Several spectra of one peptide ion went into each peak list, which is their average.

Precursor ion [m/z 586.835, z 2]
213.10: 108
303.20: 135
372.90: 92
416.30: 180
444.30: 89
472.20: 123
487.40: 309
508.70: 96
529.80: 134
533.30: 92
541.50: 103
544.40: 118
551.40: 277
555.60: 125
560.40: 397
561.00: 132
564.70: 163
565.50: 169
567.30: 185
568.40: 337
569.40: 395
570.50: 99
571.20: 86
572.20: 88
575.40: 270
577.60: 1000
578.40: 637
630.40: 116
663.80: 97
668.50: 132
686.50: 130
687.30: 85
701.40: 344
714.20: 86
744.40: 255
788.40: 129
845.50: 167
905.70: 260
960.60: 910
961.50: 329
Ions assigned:
y2 303.20
y3 416.30
y4 487.40
y6 701.40
y7 788.40
y8 845.50
y9 960.60
b2 213.10
b5 472.20
b7 686.50
b6-H2O 567.30
b7-H2O 668.50
parent-H2O^2+ 577.60
y9 M+1 961.50
Candidate: LVDGSITALQR (99%)
Modified residues: none
Backbone bonds with an ion: 7 of 10
Protein: Ras GTPase-activating-like protein rng2 (rng2, O14188)
Location: 1052-1062
Organism: Schizosaccharomyces pombe

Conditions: The analysed material came from Schizosaccharomyces pombe. Fragmentation | CID. Fragments were measured at unit resolution, so match them within 0.5 m/z.